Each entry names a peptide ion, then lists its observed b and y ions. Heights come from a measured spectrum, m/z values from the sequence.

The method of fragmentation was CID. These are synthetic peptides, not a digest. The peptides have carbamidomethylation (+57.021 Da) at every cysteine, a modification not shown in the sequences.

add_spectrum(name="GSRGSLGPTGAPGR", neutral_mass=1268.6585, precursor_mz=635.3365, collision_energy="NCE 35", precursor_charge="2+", m_z=np.array([232.140, 301.162, 308.164, 328.180, 329.193, 356.690, 358.183, 400.230, 407.214, 413.233, 435.725, 445.215, 457.252, 471.244, 485.259, 519.770, 558.299, 563.310, 606.826, 615.321, 655.352, 712.374, 813.421, 825.458, 870.443, 912.490, 941.480, 969.511, 1038.533, 1095.554, 1125.612, 1212.644]), intensity=np.array([1, 16, 1, 1, 34, 1, 3, 9, 1, 1, 1, 6, 21, 2, 2, 1, 17, 18, 5, 16, 42, 89, 10, 30, 14, 16, 100, 69, 1, 20, 1, 1]), ion=["y2", "b3", "b7++", "y7++", "y3", "y8++", "b4", "y4", "b9++", "y9++", "b10++", "b5", "y5", "b11++", "y11++", "b12++", "y6", "y12++", "y13++", "b7", "y7", "y8", "b9", "y9", "b10", "y10", "b11", "y11", "b12", "b13", "y12", "y13"])

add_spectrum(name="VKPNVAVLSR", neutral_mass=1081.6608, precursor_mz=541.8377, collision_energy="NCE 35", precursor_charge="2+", m_z=np.array([175.119, 228.171, 262.151, 269.671, 273.174, 305.190, 322.708, 325.223, 354.724, 375.235, 379.730, 411.266, 428.256, 439.266, 474.303, 492.303, 538.335, 545.341, 609.372, 644.409, 708.440, 758.452, 821.524, 855.505, 908.556]), intensity=np.array([1, 12, 1, 1, 1, 1, 1, 1, 1, 1, 1, 1, 25, 1, 1, 5, 1, 2, 1, 2, 1, 1, 1, 100, 1]), ion=["y1", "b2", "y2", "b5++", "y5++", "b6++", "y6++", "b3", "b7++", "y3", "y7++", "b8++", "y8++", "b4", "y4", "y9++", "b5", "y5", "b6", "y6", "b7", "y7", "b8", "y8", "b9"])

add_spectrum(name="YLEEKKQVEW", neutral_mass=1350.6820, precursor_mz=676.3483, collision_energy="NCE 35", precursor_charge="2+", m_z=np.array([205.097, 277.155, 332.171, 334.140, 345.184, 396.219, 406.197, 409.232, 433.208, 460.248, 473.753, 509.782, 535.240, 538.275, 561.267, 574.303, 594.817, 663.335, 689.362, 791.430, 817.457, 919.488, 946.499, 1018.557, 1075.542, 1147.599, 1188.626]), intensity=np.array([8, 43, 1, 6, 1, 2, 16, 3, 5, 5, 4, 8, 23, 35, 7, 100, 27, 6, 28, 15, 45, 20, 40, 70, 49, 20, 1]), ion=["y1", "b2", "b5++", "y2", "y5++", "b6++", "b3", "y6++", "y3", "b7++", "y7++", "b8++", "b4", "y8++", "y4", "b9++", "y9++", "b5", "y5", "b6", "y6", "b7", "y7", "b8", "y8", "b9", "y9"])

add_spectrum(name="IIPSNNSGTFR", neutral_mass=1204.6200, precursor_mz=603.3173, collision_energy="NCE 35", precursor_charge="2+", m_z=np.array([175.119, 227.175, 284.148, 322.187, 324.228, 341.169, 398.191, 411.260, 423.235, 441.707, 480.257, 490.233, 525.303, 546.775, 567.289, 639.346, 681.331, 726.378, 783.400, 795.374, 882.406, 884.447, 979.459, 1031.516, 1092.543]), intensity=np.array([1, 2, 1, 1, 1, 1, 1, 1, 1, 1, 1, 100, 1, 1, 1, 1, 1, 1, 1, 1, 1, 1, 13, 1, 1]), ion=["y1", "b2", "y5++", "y2", "b3", "y6++", "y7++", "b4", "y3", "y8++", "y4", "y9++", "b5", "y10++", "y5", "b6", "y6", "b7", "b8", "y7", "y8", "b9", "y9", "b10", "y10"])